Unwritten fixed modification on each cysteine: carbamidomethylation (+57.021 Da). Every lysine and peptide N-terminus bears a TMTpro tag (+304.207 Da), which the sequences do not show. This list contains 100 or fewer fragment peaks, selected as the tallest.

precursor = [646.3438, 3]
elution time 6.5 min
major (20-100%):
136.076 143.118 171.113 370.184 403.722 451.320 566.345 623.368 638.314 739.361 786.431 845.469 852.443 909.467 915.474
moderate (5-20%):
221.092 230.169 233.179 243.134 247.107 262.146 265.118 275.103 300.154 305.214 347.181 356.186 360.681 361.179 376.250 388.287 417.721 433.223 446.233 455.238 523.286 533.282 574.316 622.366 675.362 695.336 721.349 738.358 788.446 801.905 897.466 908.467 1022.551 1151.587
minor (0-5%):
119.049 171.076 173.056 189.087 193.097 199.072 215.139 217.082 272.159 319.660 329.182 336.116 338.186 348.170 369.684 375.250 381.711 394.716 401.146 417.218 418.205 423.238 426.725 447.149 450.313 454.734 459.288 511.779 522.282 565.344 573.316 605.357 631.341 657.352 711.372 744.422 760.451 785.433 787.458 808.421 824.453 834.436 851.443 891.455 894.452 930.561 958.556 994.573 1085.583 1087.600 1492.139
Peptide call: AM(ox)DTLGIEYGDK (firm)
Modifications: oxidation on M2 | Elemental formula: C72[13C]14H139N15[15N]4O28S | Calculated mass: 1936.0109 Da | Error: -0.7 ppm | Bond coverage: 11 of 11 | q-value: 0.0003 | From protein: Guanine nucleotide-binding protein G(o) subunit alpha (GNAO1, P09471) | Residues: 87-98 | Residues whose order the peaks leave open: none
Fragment annotation: 136.076 immonium Y; 143.118 int LG-CO; 171.113 int LG; 173.056 int GD; 189.087 int DT-CO; 193.097 int YG-CO; 199.072 int DT-H2O; 215.139 int TL; 217.082 int DT; 221.092 int YG; 243.134 int IE; 272.159 int TLG; 300.154 int GIE; 305.214 whole tag; 336.116 int YGD; 376.250 b1+; 451.320 y1+; 459.288 b2-CH4SO+; 523.286 b2+; 566.345 y2+; 574.316 b3-CH4SO+; 605.357 y3-H2O+; 623.368 y3+; 638.314 b3+; 675.362 b4-CH4SO+; 721.349 b4-H2O+; 739.361 b4+; 786.431 y4+; 788.446 b5-CH4SO+; 824.453 a5+; 834.436 b5-H2O+; 845.469 b6-CH4SO+; 852.443 b5+; 891.455 b6-H2O+; 897.466 y5-H2O+; 909.467 b6+; 915.474 y5+; 958.556 b7-CH4SO+; 1022.551 b7+; 1085.583 y7+; 1087.600 b8-CH4SO+; 1151.587 b8+

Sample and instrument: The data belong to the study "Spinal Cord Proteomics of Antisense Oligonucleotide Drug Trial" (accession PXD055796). Organism of origin: Homo sapiens. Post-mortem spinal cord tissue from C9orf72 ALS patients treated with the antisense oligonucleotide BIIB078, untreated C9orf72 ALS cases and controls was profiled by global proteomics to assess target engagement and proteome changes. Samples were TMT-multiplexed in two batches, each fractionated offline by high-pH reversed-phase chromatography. Recorded for this sample: run type: fraction series; material: spinal cord tissue; extract: high-pH reversed-phase peptide fraction; fraction: 62. Peptides were produced with trypsin as the protease. Run on Orbitrap Astral, fragmented with HCD.